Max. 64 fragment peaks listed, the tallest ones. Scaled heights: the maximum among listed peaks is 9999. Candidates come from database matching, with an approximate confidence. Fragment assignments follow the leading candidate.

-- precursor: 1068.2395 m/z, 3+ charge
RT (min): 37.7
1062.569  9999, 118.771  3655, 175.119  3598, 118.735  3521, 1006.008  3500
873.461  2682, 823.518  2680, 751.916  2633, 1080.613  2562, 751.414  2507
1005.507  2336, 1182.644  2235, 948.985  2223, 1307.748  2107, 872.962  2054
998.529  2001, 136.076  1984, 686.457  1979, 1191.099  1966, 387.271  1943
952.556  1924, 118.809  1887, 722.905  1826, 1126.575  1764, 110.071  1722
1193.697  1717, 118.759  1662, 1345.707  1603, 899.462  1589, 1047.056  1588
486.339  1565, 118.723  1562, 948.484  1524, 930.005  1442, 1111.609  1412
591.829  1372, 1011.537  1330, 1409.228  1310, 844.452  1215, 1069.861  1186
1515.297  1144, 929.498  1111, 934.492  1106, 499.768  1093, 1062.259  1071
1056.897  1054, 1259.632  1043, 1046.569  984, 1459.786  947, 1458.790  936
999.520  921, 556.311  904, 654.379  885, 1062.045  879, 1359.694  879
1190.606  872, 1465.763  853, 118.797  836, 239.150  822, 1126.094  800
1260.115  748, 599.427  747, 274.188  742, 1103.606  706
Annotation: 175.119 = y1 +R, 274.188 = y2 +V, 387.271 = y3 +L, 486.339 = y4 +V, 599.427 = y5 +I, 686.457 = y6 +S, 823.518 = y7 +H, 952.556 = y8 +E, 1080.613 = y9 +Q, 1193.697 = y10 +L, 1307.748 = y11 +N, 654.379 = y11(2+), 722.905 = y12(2+) +H, 751.414 = y13(2+) +G, 844.452 = y15(2+) +GE, 872.962 = y16(2+) +G, 929.498 = y17(2+) +I, 1046.569 = y19(2+) +AY, 899.462 = b8, 998.529 = b9 +V, 499.768 = b9(2+), 1111.609 = b10 +I, 556.311 = b10(2+), 1182.644 = b11 +A, 591.829 = b11(2+), 1345.707 = b12 +Y, 1458.790 = b13 +I, 948.484 = b18(2+), 1005.507 = b19(2+) +N, 1062.045 = b20(2+) +L, 1126.094 = b21(2+) +Q, 1190.606 = b22(2+) +E, 1409.228 = y26-NH3(2+), 1465.763 = y27-NH3(2+), 239.150 = b2-NH3, 1062.569 = precursor-NH3(3+), 110.071 = imm. H, 136.076 = imm. Y, 751.916 = y13(2+) M+1, 873.461 = y16(2+) M+1, 930.005 = y17(2+) M+1, 948.985 = b18(2+) M+1, 1006.008 = b19(2+) M+1, 1191.099 = b22(2+) M+1, 1459.786 = b13 M+1
Possible sequences:
- VRLTNGEEVIAYIGGEGHNLQEHSIVLVR (confidence 99%)
PTMs: none | Molecular formula: C140H228N42O44 | Cleavages seen: 20 of 28 | Protein match: Small ribosomal subunit protein uS12 (rpsL, B2UMU4) | Protein positions: 55-83 | Organism: Akkermansia muciniphila | Observed mass: 3201.697 Da | Order not shown by the fragments: V1-E8, G15-E16

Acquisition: The material is from Akkermansia muciniphila ATCC BAA-835. Proteolysis: trypsin. Mass spectrometer: Orbitrap Exploris 480. Fragmentation method: HCD.